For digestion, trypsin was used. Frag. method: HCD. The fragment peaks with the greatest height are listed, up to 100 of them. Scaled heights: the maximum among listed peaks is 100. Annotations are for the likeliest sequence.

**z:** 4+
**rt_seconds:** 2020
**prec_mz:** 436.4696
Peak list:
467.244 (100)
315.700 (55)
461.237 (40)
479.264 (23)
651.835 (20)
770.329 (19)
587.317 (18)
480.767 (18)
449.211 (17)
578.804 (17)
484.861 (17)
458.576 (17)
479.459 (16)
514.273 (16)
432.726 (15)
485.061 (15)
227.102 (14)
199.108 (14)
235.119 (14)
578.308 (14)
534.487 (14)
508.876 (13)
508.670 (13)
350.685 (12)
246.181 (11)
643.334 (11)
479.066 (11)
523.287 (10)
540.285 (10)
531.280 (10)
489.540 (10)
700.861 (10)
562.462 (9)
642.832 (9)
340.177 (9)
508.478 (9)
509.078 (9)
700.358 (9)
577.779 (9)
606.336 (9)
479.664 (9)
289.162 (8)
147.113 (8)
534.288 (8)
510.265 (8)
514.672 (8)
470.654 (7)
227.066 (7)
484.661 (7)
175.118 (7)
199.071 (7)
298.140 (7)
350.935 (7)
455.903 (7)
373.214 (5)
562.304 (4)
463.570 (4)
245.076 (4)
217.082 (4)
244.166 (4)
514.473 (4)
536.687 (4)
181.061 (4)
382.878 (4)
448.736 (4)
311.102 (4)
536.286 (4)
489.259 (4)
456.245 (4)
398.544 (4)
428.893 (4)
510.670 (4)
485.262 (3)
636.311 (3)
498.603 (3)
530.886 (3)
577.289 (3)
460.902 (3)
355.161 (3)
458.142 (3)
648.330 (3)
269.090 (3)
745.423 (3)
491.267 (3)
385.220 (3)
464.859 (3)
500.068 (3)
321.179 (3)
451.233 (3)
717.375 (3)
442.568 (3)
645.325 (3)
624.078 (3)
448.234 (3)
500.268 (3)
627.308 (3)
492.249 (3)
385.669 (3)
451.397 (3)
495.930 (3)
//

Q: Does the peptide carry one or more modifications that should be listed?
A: No reportable modification.

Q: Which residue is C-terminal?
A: Residue: lysine (K).

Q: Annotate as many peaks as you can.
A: 147.113 y1, 217.082 a2, 227.066 b2-H2O, 245.076 b2, 246.181 y2, 315.700 y5²⁺, 350.685 y12⁴⁺, 350.935 y12⁴⁺ 13C, 355.161 PEQ internal, 373.214 y6²⁺, 385.220 VRE internal, 467.244 y12³⁺, 500.268 y13³⁺, 523.287 y9²⁺, 578.308 y10-H2O²⁺, 578.804 y10-NH3²⁺, 587.317 y10²⁺, 642.832 y11-H2O²⁺, 643.334 y11-H2O²⁺ 13C, 651.835 y11²⁺, 700.358 y12²⁺, 700.861 y12²⁺ 13C, 745.423 y6

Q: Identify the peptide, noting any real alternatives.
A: EDVPEQGKDDVREVK
Confidence in the match: almost certain
Next best: n/a